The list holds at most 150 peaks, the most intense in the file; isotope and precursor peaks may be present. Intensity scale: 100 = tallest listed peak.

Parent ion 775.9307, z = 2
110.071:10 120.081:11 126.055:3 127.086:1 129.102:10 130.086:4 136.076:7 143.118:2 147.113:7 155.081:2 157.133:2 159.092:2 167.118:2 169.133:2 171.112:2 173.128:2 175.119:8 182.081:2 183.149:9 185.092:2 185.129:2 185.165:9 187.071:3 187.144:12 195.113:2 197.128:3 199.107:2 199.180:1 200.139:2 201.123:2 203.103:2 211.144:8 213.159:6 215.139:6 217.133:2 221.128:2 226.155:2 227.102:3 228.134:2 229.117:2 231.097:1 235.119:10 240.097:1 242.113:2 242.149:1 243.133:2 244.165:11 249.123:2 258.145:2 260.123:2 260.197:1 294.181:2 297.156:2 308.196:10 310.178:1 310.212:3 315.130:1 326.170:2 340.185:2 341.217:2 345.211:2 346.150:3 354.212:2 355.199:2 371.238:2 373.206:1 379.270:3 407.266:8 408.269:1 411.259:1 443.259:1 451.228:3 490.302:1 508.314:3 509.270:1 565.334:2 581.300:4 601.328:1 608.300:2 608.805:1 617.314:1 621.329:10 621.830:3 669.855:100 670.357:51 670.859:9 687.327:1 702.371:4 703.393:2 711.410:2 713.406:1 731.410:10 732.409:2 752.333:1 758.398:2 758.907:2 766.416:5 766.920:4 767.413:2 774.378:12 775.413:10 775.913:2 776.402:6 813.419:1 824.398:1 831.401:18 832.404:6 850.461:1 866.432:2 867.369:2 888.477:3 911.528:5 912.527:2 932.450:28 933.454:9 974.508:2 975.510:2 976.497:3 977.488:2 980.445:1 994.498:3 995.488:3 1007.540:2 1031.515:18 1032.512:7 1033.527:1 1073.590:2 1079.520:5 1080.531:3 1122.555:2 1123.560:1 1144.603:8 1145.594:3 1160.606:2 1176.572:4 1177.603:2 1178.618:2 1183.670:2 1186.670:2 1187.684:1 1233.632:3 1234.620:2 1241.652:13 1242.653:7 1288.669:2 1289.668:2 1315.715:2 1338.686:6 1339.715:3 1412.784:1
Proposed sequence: IVPPIVTGPPEFER [99%]
Mods: none | Calculated mass: 1549.8504 Da | Backbone bonds with an ion: 8 of 13 | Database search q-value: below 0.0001 | From protein: Microsomal glutathione S-transferase 2 isoform X1 (mgst2, A0AB32T5L6) | Precursor neutral mass: 1549.847 Da | Residues the ladder does not order: I1-V2, G8-E11, F12-E13
Explained peaks:
  120.081 imm F
  127.086 int(GP-CO)
  155.081 int(GP)
  167.118 int(PP-CO)
  169.133 int(VP-CO)
  173.128 int(VT-CO)
  175.119 y1
  183.149 int(PI-CO)
  185.165 a2
  195.113 int(PP)
  197.128 int(VP)
  199.107 int(PE-CO)
  201.123 int(VT)
  211.144 int(PI)
  213.159 b2
  227.102 int(PE)
  258.145 int(VTG)
  294.181 int(VPP)
  308.196 int(PPI)
  310.212 b3
  355.199 int(VTGP)
  379.270 a4
  407.266 b4
  408.269 b4 M+1
  411.259 int(PIVT)
  451.228 y3
  508.314 int(PPIVT)
  565.334 int(PPIVTG)
  621.329 y11²⁺
  621.830 y11²⁺ M+1
  669.855 y12²⁺
  670.357 y12²⁺ M+1
  670.859 y12²⁺ M+2
  831.401 y7
  832.404 y7 M+1
  932.450 y8
  933.454 y8 M+1
  1031.515 y9
  1032.512 y9 M+1
  1144.603 y10
  1241.652 y11
  1242.653 y11 M+1
  1338.686 y12
Apparently also in the isolation window: HPELFEALGIAQPK (2+), giving y1 147.113, b2 235.119, y2 244.165, y4 443.259, b7 824.398, b9 994.498, b11 1178.618, y13 1412.784

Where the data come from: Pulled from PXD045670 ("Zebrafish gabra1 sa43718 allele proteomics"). The sample is from Danio rerio. Sample conditions: material: whole brain homogenate. Digestion was done with trypsin. Instrument used: Q Exactive.